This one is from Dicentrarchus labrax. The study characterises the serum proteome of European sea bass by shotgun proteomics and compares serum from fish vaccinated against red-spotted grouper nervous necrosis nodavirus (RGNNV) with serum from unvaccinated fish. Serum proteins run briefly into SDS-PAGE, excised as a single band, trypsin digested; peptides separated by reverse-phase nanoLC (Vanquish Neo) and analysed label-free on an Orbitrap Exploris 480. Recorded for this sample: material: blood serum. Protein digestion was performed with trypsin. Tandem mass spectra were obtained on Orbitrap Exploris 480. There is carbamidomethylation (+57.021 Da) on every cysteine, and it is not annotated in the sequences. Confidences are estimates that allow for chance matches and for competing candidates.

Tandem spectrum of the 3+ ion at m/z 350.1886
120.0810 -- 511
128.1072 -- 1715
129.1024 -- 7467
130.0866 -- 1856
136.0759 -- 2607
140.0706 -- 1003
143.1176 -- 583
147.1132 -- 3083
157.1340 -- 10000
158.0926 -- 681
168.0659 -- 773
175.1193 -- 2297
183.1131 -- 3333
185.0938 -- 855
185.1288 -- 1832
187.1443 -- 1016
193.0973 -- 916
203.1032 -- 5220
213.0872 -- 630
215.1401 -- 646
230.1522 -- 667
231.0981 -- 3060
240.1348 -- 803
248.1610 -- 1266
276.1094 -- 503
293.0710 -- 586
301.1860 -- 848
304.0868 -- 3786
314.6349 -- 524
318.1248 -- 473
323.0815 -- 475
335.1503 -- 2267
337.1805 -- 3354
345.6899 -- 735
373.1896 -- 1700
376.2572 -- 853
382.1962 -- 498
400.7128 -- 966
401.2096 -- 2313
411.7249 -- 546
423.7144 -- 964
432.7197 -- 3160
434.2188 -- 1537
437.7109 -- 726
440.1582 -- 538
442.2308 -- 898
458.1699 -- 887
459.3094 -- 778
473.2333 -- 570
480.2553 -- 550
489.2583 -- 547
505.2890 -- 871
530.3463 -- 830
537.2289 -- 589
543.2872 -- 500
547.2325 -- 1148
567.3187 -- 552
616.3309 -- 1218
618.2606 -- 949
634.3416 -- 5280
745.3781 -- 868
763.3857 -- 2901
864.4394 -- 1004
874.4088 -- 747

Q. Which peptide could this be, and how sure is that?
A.
1. ALTEEEKTK	99%

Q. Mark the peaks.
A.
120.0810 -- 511 none
128.1072 -- 1715 none
129.1024 -- 7467 y1-H2O
130.0866 -- 1856 y1-NH3
136.0759 -- 2607 none
140.0706 -- 1003 none
143.1176 -- 583 none
147.1132 -- 3083 y1
157.1340 -- 10000 a2
158.0926 -- 681 none
168.0659 -- 773 none
175.1193 -- 2297 none
183.1131 -- 3333 none
185.0938 -- 855 none
185.1288 -- 1832 b2
187.1443 -- 1016 internal-LT-CO
193.0973 -- 916 none
203.1032 -- 5220 internal-TE-CO
213.0872 -- 630 internal-TE-H2O
215.1401 -- 646 internal-LT
230.1522 -- 667 y2-H2O
231.0981 -- 3060 internal-TE
240.1348 -- 803 none
248.1610 -- 1266 y2
276.1094 -- 503 none
293.0710 -- 586 none
301.1860 -- 848 none
304.0868 -- 3786 none
314.6349 -- 524 none
318.1248 -- 473 none
323.0815 -- 475 none
335.1503 -- 2267 none
337.1805 -- 3354 none
345.6899 -- 735 none
373.1896 -- 1700 y6-H2O++
376.2572 -- 853 y3
382.1962 -- 498 y6++
400.7128 -- 966 none
401.2096 -- 2313 none
411.7249 -- 546 none
423.7144 -- 964 y7-H2O++
432.7197 -- 3160 y7++
434.2188 -- 1537 none
437.7109 -- 726 none
440.1582 -- 538 none
442.2308 -- 898 none
458.1699 -- 887 none
459.3094 -- 778 none
473.2333 -- 570 none
480.2553 -- 550 y8-H2O++
489.2583 -- 547 y8++
505.2890 -- 871 none
530.3463 -- 830 none
537.2289 -- 589 none
543.2872 -- 500 none
547.2325 -- 1148 none
567.3187 -- 552 none
616.3309 -- 1218 y5-H2O
618.2606 -- 949 none
634.3416 -- 5280 y5
745.3781 -- 868 y6-H2O
763.3857 -- 2901 y6
864.4394 -- 1004 y7
874.4088 -- 747 none